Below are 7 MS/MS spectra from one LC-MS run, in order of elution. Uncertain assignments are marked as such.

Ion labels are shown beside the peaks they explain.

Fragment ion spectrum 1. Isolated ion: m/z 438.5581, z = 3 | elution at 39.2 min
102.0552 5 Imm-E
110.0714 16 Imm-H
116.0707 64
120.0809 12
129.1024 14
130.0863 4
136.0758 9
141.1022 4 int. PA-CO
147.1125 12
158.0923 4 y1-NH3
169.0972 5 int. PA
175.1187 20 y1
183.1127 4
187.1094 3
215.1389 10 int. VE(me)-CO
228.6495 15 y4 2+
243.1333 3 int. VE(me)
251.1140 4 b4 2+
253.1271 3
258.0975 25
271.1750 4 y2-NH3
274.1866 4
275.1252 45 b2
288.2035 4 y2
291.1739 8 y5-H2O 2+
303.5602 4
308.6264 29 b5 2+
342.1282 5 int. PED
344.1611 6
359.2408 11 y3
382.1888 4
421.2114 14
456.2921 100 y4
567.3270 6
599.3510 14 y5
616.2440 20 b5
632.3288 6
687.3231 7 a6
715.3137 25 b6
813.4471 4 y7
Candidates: {"HHPEDVE(me)PALR": 0.90}
Monoisotopic mass: 1312.6524 Da; Precursor mass error: +0.1 ppm; Intensity explained: 65%; Backbone bonds with an ion: 8 of 10; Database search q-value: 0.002

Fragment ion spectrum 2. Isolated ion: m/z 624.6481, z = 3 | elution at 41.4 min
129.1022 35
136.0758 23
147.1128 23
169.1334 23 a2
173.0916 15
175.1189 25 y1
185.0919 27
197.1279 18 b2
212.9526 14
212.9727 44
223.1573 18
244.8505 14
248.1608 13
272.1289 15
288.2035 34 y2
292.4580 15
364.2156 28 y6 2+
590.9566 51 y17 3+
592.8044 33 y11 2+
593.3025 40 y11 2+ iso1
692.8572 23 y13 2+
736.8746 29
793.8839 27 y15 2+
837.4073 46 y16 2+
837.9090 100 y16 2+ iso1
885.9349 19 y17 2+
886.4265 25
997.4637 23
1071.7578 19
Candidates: {"VPSDSSLGTPSDGRPELR via the M+2 peak": 0.90}
Monoisotopic mass: 1868.9228 Da; Intensity explained: 57%; Backbone bonds with an ion: 8 of 17; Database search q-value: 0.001

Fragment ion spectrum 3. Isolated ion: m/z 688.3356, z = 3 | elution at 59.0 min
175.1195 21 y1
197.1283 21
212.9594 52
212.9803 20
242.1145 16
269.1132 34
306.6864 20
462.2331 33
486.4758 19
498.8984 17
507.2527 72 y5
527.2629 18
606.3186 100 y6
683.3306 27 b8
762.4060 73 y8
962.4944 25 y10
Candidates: {"GDSGGPLVC(pam)GSVAEGVVTSGSR via the M+1 peak": 0.90}
Monoisotopic mass: 2060.9797 Da; Intensity explained: 56%; Backbone bonds with an ion: 6 of 21; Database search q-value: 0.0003

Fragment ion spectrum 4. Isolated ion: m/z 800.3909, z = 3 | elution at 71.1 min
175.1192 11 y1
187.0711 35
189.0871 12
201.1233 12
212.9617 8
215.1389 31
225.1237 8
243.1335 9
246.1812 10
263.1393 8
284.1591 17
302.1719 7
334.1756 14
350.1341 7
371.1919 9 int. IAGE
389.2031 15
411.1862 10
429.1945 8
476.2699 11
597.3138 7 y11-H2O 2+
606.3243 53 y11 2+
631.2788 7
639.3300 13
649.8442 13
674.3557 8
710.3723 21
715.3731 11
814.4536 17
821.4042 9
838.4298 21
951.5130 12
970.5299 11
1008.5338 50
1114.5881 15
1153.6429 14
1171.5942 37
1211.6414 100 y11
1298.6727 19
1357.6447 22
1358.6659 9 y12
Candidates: {"APDGQ(deam)TIAGEVM(ox)GPQRPRSNSGR via the M+1 peak": 0.15, "APDGQTIAGEVM(ox)GPQRPRSNSGR via the M+2 peak": 0.15, "ASHGGSPFSAAEALSAVMSRFYR": 0.05}

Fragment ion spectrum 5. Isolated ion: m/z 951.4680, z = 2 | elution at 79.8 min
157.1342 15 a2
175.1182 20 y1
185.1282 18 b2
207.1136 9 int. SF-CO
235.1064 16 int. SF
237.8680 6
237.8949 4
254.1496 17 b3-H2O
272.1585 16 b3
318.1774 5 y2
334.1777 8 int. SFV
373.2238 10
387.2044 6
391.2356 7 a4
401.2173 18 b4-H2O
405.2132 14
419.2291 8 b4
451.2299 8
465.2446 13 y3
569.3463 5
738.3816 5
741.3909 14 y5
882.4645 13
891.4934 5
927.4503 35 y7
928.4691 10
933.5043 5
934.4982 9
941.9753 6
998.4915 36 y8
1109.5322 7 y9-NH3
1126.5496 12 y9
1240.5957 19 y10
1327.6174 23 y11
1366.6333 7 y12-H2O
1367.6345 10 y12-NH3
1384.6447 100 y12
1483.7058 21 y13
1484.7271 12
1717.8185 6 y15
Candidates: {"AISFVGSNQAGEYIFE(me)R": 0.90}
Monoisotopic mass: 1900.9319 Da; Precursor mass error: -5.5 ppm; Intensity explained: 80%; Backbone bonds with an ion: 13 of 16; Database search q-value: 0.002

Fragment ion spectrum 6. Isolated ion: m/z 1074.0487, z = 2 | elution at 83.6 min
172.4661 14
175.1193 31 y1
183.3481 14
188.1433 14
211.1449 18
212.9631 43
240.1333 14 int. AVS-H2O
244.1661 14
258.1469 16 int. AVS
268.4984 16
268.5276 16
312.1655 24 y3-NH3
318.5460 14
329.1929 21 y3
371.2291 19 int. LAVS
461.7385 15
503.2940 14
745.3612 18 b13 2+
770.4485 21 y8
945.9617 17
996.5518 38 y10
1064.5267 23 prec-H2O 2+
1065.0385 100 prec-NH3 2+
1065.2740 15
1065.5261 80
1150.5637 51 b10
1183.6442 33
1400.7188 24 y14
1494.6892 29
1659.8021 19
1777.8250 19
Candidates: {"RAFLEEFGAEPELAVSAPGR via the M+1 peak": 0.90}
Monoisotopic mass: 2145.0855 Da; Intensity explained: 50%; Backbone bonds with an ion: 6 of 19; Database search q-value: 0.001

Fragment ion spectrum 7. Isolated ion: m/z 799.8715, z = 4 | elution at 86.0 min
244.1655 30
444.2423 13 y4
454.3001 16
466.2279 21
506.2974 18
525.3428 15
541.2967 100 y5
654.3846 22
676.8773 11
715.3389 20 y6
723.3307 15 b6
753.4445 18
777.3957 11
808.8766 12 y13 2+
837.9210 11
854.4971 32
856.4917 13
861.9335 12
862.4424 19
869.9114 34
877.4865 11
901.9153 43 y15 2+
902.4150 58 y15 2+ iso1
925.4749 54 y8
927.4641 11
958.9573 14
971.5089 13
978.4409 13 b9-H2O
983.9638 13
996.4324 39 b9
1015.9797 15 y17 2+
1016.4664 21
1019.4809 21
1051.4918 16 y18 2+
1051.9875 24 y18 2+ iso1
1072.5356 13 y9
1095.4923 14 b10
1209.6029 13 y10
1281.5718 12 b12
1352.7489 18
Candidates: {"ALIDM(ox)YSEGVADLGEMIM(diox)HFPLC(pam)PPAEK": 0.20, "ALIDM(ox)YSEGVADLGEM(diox)IMHFPLC(pam)PPAEK": 0.20}

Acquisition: The origin of the sample is Bos taurus. Recorded for this sample: strain: German Holstein; material: kidney cortex and medulla; medium: total mixed ration, 15% crude protein. The digesting enzyme was trypsin. Acquisition was done on Q Exactive HF.